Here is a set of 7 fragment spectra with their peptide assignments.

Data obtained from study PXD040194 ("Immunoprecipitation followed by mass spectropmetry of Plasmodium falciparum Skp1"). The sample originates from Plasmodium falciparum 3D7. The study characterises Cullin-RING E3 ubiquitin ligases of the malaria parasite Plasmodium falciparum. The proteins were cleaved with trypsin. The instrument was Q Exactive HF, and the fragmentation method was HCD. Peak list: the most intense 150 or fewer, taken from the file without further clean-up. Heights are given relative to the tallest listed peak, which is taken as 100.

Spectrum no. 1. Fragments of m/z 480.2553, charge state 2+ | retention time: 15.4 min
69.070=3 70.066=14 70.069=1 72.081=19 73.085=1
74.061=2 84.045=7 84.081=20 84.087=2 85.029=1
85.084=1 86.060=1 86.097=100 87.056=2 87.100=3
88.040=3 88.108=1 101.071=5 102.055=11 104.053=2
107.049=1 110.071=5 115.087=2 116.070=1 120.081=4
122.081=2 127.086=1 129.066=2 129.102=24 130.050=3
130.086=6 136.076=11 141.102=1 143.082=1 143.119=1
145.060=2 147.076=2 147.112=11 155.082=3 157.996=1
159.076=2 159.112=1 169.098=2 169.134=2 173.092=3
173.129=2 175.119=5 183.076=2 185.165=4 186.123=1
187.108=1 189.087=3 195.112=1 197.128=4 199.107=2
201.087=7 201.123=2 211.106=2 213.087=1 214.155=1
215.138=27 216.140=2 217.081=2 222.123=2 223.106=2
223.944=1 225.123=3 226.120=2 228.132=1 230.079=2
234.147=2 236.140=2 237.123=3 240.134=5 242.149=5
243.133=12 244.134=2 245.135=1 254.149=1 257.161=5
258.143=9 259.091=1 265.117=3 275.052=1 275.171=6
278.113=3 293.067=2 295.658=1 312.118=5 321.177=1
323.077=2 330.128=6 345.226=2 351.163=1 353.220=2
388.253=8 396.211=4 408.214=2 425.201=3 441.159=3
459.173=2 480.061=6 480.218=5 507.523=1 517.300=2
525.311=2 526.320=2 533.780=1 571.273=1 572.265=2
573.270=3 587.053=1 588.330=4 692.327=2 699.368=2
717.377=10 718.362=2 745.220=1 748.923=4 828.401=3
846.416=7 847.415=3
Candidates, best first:
#1 IEEAELQK (98%)
Chemical formula: C41H70N10O16
Precursor mass error: -1.1 ppm
Explained intensity: 60%
Bonds covered: 7 of 7
Neutral mass: 958.496 Da
Residues whose order the peaks leave open: none
Assignments:
- imm. E-H2O, 84.045
- imm. K-NH3, 84.081
- imm. K-NH3 M+1, 85.084
- imm. L/I, 86.097
- imm. L/I M+1, 87.100
- imm. Q, 101.071
- imm. E, 102.055
- y1-H2O, 129.102
- y1-NH3, 130.086
- y1, 147.112
- int EA-CO, 173.092
- int EA-H2O, 183.076
- int EA, 201.087
- int LQ-CO, 214.155
- a2, 215.138
- a2 M+1, 216.140
- b2-H2O, 225.123
- int LQ, 242.149
- b2, 243.133
- b2 M+1, 244.134
- y2-H2O, 257.161
- y2-NH3, 258.143
- int EE, 259.091
- y2, 275.171
- int EEA-H2O, 312.118
- int EEA, 330.128
- y3, 388.253
- b4-H2O, 425.201
- int EEAE, 459.173
- y4, 517.300
- y5, 588.330
- y6-H2O, 699.368
- y6, 717.377
- y7-H2O, 828.401
- y7, 846.416
- y7 M+1, 847.415

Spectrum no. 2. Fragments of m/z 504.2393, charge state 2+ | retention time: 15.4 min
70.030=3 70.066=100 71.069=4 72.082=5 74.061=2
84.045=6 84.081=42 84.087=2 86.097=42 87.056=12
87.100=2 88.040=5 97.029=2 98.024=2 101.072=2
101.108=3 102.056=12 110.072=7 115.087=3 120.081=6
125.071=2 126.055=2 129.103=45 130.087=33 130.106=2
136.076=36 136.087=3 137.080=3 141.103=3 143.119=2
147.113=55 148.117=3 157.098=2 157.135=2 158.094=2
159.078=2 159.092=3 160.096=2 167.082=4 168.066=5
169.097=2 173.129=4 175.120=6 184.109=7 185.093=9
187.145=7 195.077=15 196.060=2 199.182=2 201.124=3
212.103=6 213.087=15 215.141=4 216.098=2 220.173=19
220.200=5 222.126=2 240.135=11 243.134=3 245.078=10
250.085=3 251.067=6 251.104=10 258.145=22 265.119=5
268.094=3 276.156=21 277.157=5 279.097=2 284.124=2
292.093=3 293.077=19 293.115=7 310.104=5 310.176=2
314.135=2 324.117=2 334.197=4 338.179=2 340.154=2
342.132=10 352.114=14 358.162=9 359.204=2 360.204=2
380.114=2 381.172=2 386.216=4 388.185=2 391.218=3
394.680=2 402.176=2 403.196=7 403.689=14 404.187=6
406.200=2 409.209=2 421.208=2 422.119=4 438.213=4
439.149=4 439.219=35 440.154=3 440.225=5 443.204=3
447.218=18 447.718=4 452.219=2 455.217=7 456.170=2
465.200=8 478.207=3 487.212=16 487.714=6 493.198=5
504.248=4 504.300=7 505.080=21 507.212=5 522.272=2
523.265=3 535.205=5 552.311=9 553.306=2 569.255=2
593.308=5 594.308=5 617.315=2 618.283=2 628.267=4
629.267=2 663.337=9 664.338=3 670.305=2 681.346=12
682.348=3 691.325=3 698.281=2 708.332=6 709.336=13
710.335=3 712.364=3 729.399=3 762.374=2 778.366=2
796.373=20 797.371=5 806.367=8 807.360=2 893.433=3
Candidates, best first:
#1 NPDELYEK (99%)
Chemical formula: C44H66N10O17
Precursor mass error: +3.3 ppm
Explained intensity: 62%
Bonds covered: 7 of 7
Neutral mass: 1006.464 Da
Residues whose order the peaks leave open: none
Assignments:
- imm. P, 70.066
- imm. P M+1, 71.069
- imm. E-H2O, 84.045
- imm. K-NH3, 84.081
- imm. L/I, 86.097
- a1, 87.056
- imm. L/I M+1, 87.100
- imm. D, 88.040
- imm. K, 101.108
- imm. E, 102.056
- y1-H2O, 129.103
- y1-NH3, 130.087
- y1-H2O M+1, 130.106
- imm. Y, 136.076
- imm. Y M+1, 137.080
- y1, 147.113
- y1 M+1, 148.117
- a2, 184.109
- int PD-CO, 185.093
- b2-NH3, 195.077
- b2, 212.103
- int PD, 213.087
- int EL-CO, 215.141
- int EL, 243.134
- int DE, 245.078
- y2-H2O, 258.145
- int YE-CO, 265.119
- y2, 276.156
- int LY, 277.157
- int YE, 293.115
- b3-NH3, 310.104
- int PDE-H2O, 324.117
- int DEL-H2O, 340.154
- int PDE, 342.132
- int DEL, 358.162
- int ELY-H2O, 388.185
- int ELY, 406.200
- y3-H2O, 421.208
- y7-H2O²⁺, 438.213
- b4-NH3, 439.149
- y3, 439.219
- y3 M+1, 440.225
- y7²⁺, 447.218
- y7²⁺ M+1, 447.718
- int PDEL, 455.217
- b4, 456.170
- b5, 569.255
- int PDELY, 618.283
- y5-H2O, 663.337
- y5-H2O M+1, 664.338
- y5, 681.346
- y5 M+1, 682.348
- y6-H2O, 778.366
- y6, 796.373
- y6 M+1, 797.371
- y7, 893.433

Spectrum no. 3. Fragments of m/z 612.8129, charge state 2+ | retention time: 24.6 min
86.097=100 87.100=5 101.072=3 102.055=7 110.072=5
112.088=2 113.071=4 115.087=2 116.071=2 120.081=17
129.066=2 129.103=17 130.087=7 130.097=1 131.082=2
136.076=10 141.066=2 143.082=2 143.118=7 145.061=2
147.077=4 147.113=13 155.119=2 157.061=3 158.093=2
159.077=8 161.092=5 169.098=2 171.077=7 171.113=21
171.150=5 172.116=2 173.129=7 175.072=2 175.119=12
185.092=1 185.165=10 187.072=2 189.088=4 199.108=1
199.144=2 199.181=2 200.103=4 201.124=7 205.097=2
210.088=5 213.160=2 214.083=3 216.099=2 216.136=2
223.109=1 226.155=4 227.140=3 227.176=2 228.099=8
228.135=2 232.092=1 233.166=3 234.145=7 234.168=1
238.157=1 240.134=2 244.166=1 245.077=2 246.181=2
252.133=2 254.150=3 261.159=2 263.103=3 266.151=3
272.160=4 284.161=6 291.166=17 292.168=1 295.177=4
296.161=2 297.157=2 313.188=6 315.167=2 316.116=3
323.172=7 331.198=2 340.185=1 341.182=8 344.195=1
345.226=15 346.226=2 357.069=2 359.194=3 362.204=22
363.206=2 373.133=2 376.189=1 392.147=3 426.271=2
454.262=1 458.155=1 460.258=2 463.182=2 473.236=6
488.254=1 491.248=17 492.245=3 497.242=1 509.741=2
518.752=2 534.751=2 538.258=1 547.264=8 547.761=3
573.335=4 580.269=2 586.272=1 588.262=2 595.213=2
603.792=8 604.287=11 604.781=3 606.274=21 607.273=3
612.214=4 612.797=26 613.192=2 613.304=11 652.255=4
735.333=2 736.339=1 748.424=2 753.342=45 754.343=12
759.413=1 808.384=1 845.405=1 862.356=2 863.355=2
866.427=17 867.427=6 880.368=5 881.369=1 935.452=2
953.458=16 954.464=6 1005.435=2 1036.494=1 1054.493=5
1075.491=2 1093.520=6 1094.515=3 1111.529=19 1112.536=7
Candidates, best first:
#1 IGTSLFDEAGSK (99%)
Chemical formula: C53H85N13O20
Precursor mass error: +6.4 ppm
Explained intensity: 65%
Bonds covered: 11 of 11
Neutral mass: 1223.611 Da
Residues whose order the peaks leave open: none
Assignments:
- imm. L/I, 86.097
- imm. L/I M+1, 87.100
- int AG-CO, 101.072
- imm. E, 102.055
- imm. F, 120.081
- int AG, 129.066
- y1-H2O, 129.103
- y1-NH3, 130.087
- int GT-CO, 131.082
- int GT-H2O, 141.066
- a2, 143.118
- int GS, 145.061
- y1, 147.113
- int GT, 159.077
- int TS-CO, 161.092
- int TS-H2O, 171.077
- b2, 171.113
- b2 M+1, 172.116
- int SL-CO, 173.129
- int TS, 189.088
- int SL, 201.124
- int AGS, 216.099
- y2-H2O, 216.136
- int LF-CO, 233.166
- y2, 234.145
- a3, 244.166
- int DE, 245.077
- b3-H2O, 254.150
- int LF, 261.159
- int FD, 263.103
- b3, 272.160
- y3, 291.166
- y3 M+1, 292.168
- int DEA, 316.116
- a4, 331.198
- b4-H2O, 341.182
- y4-H2O, 344.195
- b4, 359.194
- y4, 362.204
- y4 M+1, 363.206
- int DEAG, 373.133
- int LFD, 376.189
- int FDE, 392.147
- b5-H2O, 454.262
- int FDEA, 463.182
- y5-H2O, 473.236
- y5, 491.248
- y10-H2O²⁺, 518.752
- y11-H2O²⁺, 547.264
- y11-H2O²⁺ M+1, 547.761
- y6-H2O, 588.262
- y6, 606.274
- y6 M+1, 607.273
- y7-H2O, 735.333
- y7-H2O M+1, 736.339
- y7, 753.342
- y7 M+1, 754.343
- b8-H2O, 845.405
- y8, 866.427
- y8 M+1, 867.427
- y9-H2O, 935.452
- y9, 953.458
- y9 M+1, 954.464
- y10-H2O, 1036.494
- y11-H2O, 1093.520
- y11-H2O M+1, 1094.515
- y11, 1111.529
- y11 M+1, 1112.536

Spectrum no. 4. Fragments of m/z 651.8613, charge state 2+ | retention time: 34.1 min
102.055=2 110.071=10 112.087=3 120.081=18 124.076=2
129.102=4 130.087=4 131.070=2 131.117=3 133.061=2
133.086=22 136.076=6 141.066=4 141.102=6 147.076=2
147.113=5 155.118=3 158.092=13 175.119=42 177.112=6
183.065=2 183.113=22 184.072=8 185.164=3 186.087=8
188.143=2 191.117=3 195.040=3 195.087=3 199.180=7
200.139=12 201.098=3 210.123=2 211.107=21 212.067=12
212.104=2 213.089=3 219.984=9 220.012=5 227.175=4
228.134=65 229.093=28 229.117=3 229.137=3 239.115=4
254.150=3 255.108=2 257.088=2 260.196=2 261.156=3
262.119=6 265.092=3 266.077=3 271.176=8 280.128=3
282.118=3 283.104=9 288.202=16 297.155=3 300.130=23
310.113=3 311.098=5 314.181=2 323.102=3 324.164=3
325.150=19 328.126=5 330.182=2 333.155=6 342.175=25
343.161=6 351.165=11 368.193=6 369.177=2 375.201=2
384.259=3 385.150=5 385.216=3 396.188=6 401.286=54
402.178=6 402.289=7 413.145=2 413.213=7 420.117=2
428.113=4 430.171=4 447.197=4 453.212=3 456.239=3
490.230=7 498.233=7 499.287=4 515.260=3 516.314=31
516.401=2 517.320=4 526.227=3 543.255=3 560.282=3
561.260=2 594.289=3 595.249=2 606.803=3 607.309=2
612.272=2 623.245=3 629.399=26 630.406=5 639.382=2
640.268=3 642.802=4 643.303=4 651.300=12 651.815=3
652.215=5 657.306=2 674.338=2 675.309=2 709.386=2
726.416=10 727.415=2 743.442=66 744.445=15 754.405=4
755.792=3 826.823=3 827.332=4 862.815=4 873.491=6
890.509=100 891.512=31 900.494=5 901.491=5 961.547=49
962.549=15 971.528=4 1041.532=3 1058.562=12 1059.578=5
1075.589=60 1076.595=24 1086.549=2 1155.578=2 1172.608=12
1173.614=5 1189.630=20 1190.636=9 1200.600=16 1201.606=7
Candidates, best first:
#1 INNAFNLDILR (99%)
Chemical formula: C58H95N17O17
Precursor mass error: -0.9 ppm
Explained intensity: 70%
Bonds covered: 10 of 10
Neutral mass: 1301.708 Da
Residues whose order the peaks leave open: none
Assignments:
- imm. R-NH3, 112.087
- imm. F, 120.081
- y1-NH3, 158.092
- y1, 175.119
- int NA, 186.087
- int IL-CO, 199.180
- a2, 200.139
- int NN-CO, 201.098
- b2-H2O, 210.123
- b2-NH3, 211.107
- int IL, 227.175
- b2, 228.134
- int NN, 229.093
- int LD, 229.117
- b2 M+1, 229.137
- int FN, 262.119
- y2-NH3, 271.176
- y2, 288.202
- int NNA, 300.130
- a3, 314.181
- b3-H2O, 324.164
- b3-NH3, 325.150
- int NAF, 333.155
- b3, 342.175
- int NLD, 343.161
- int FNL, 375.201
- y3-NH3, 384.259
- a4, 385.216
- b4-NH3, 396.188
- y3, 401.286
- y3 M+1, 402.289
- b4, 413.213
- int NNAF, 447.197
- int FNLD, 490.230
- y4-NH3, 499.287
- y4, 516.314
- y4 M+1, 517.320
- b5-NH3, 543.255
- b5, 560.282
- y5, 629.399
- y5 M+1, 630.406
- y6-NH3, 726.416
- y6-NH3 M+1, 727.415
- y6, 743.442
- y6 M+1, 744.445
- y7, 890.509
- y7 M+1, 891.512
- y8, 961.547
- y8 M+1, 962.549
- y9-NH3, 1058.562
- y9, 1075.589
- y9 M+1, 1076.595
- y10-NH3, 1172.608
- y10-NH3 M+1, 1173.614
- y10, 1189.630
- y10 M+1, 1190.636

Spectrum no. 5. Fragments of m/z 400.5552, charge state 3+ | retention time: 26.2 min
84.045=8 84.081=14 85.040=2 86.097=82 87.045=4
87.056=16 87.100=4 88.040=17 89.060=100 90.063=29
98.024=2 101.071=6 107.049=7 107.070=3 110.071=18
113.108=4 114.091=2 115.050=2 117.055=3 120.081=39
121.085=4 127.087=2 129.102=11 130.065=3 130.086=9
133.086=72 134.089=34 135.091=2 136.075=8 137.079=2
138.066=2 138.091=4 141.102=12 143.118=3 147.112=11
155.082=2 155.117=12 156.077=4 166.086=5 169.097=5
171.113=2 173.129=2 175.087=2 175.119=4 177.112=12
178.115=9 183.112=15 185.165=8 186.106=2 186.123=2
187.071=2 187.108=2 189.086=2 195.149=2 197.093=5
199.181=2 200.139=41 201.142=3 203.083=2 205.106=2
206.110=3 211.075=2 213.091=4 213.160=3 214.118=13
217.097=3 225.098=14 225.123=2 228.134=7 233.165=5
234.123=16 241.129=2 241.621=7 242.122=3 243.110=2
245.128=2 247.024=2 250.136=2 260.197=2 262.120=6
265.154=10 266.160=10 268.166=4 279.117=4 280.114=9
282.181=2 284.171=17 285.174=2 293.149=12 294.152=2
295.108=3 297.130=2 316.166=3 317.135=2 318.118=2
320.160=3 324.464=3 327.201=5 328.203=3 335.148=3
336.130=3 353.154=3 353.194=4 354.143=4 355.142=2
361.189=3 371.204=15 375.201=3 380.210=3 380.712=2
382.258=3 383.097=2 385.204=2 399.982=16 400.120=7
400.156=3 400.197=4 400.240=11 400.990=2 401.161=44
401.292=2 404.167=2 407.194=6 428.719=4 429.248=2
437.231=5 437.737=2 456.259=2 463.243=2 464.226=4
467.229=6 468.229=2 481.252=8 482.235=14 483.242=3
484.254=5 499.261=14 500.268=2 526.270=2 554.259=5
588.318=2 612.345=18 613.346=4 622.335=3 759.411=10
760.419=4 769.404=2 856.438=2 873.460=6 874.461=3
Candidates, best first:
#1 NLVNFLQSHK (99%)
Chemical formula: C54H86N16O15
Precursor mass error: -1.7 ppm
Explained intensity: 39%
Bonds covered: 8 of 9
Neutral mass: 1198.644 Da
Residues whose order the peaks leave open: N1-L2
Assignments:
- imm. Q-NH3, 84.045
- imm. K-NH3, 84.081
- imm. L/I, 86.097
- a1, 87.056
- imm. L/I M+1, 87.100
- imm. Q, 101.071
- imm. H, 110.071
- imm. F, 120.081
- imm. F M+1, 121.085
- y1-H2O, 129.102
- y1-NH3, 130.086
- y1, 147.112
- y3²⁺, 186.106
- a2, 200.139
- a2 M+1, 201.142
- b2, 228.134
- y4-H2O²⁺, 241.129
- y4-NH3²⁺, 241.621
- y4-NH3²⁺ M+1, 242.122
- y4²⁺, 250.136
- y2-H2O, 266.160
- y2, 284.171
- y2 M+1, 285.174
- b3, 327.201
- int QSH-H2O, 335.148
- int QSH, 353.154
- y3-H2O, 353.194
- int VNF, 361.189
- y3, 371.204
- int NFL, 375.201
- y6²⁺, 380.210
- y6²⁺ M+1, 380.712
- y7-NH3²⁺, 428.719
- y7²⁺, 437.231
- y7²⁺ M+1, 437.737
- y4-H2O, 481.252
- y4-NH3, 482.235
- y4-NH3 M+1, 483.242
- y4, 499.261
- y4 M+1, 500.268
- b5, 588.318
- y5, 612.345
- y5 M+1, 613.346
- y6, 759.411
- y6 M+1, 760.419
- y7-NH3, 856.438
- y7, 873.460
- y7 M+1, 874.461

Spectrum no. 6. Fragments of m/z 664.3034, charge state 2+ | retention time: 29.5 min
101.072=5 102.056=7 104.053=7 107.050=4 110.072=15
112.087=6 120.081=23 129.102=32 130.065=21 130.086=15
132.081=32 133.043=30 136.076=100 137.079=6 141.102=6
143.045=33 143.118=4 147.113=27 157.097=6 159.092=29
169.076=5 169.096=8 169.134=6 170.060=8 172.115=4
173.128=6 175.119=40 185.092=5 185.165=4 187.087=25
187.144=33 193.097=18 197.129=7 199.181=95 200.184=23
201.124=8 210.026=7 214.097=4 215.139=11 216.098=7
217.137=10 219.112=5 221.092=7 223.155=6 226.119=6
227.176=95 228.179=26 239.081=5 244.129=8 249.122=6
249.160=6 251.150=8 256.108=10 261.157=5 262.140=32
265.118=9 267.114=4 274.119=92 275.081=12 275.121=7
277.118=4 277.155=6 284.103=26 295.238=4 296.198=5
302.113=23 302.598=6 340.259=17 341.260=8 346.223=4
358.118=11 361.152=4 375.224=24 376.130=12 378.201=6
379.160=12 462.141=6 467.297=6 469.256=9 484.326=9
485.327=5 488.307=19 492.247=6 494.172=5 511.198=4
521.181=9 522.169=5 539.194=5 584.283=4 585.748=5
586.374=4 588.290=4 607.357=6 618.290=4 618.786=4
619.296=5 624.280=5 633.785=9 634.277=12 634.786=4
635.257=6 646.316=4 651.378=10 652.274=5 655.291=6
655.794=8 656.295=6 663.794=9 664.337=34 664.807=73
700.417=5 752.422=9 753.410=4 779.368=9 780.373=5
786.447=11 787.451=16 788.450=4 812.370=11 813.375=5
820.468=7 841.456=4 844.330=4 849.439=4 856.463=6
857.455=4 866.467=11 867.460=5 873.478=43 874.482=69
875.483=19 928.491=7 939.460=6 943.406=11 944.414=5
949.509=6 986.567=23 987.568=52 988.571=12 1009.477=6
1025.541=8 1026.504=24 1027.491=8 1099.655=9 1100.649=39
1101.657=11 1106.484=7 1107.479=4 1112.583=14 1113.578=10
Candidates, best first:
#1 DWC[Carbamidomethyl]NTYLLDK (99%)
Chemical formula: C59H86N14O19S
Precursor mass error: +0.6 ppm
Explained intensity: 29%
Bonds covered: 8 of 9
Neutral mass: 1326.592 Da
Residues whose order the peaks leave open: D1-W2
Assignments:
- y1-H2O, 129.102
- y1-NH3, 130.086
- imm. C(cam), 133.043
- imm. Y, 136.076
- imm. Y M+1, 137.079
- y1, 147.113
- imm. W, 159.092
- y2-H2O, 244.129
- y2, 262.140
- a2, 274.119
- a2 M+1, 275.121
- b2-H2O, 284.103
- b2, 302.113
- int C[Carbamidomethyl]NT-H2O, 358.118
- int NTY-H2O, 361.152
- y3, 375.224
- int C[Carbamidomethyl]NT, 376.130
- int TYL, 378.201
- int NTY, 379.160
- b3, 462.141
- y4, 488.307
- int NTYL, 492.247
- int C[Carbamidomethyl]NTY, 539.194
- y5, 651.378
- prec-H2O²⁺, 655.291
- prec-NH3²⁺, 655.794
- prec-NH3²⁺ M+1, 656.295
- y6, 752.422
- y7-NH3, 849.439
- y7, 866.467
- y8-NH3, 1009.477
- y8, 1026.504

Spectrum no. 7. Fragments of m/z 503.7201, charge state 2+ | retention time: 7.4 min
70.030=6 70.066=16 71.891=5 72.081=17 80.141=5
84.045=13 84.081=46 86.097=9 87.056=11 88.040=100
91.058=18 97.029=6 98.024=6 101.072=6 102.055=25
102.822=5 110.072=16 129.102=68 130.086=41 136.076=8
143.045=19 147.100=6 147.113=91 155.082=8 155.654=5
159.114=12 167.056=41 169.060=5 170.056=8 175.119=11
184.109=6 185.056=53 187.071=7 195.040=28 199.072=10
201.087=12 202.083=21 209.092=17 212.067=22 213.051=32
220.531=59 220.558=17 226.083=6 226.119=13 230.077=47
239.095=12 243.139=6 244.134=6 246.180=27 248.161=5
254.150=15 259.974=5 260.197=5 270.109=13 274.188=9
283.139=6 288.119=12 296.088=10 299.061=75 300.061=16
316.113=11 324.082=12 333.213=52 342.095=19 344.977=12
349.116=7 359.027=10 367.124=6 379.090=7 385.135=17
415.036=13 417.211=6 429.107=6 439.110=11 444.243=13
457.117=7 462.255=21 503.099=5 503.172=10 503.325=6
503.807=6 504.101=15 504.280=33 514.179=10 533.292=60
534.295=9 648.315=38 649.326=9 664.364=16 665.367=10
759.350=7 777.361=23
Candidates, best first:
#1 DNEDAESVK (99%)
Chemical formula: C39H63N11O20
Precursor mass error: +0.6 ppm
Explained intensity: 51%
Bonds covered: 7 of 8
Neutral mass: 1005.426 Da
Residues whose order the peaks leave open: D1-N2
Assignments:
- imm. V, 72.081
- imm. E-H2O, 84.045
- imm. K-NH3, 84.081
- imm. N, 87.056
- a1, 88.040
- imm. E, 102.055
- y1-H2O, 129.102
- y1-NH3, 130.086
- y1, 147.113
- int DA, 187.071
- int AE, 201.087
- a2, 202.083
- b2-H2O, 212.067
- b2-NH3, 213.051
- b2, 230.077
- y2, 246.180
- int AES-H2O, 270.109
- int AES, 288.119
- int EDA, 316.113
- y3, 333.213
- b3-NH3, 342.095
- y4-H2O, 444.243
- b4-NH3, 457.117
- y4, 462.255
- y5, 533.292
- y5 M+1, 534.295
- y6, 648.315
- y7-H2O, 759.350
- y7, 777.361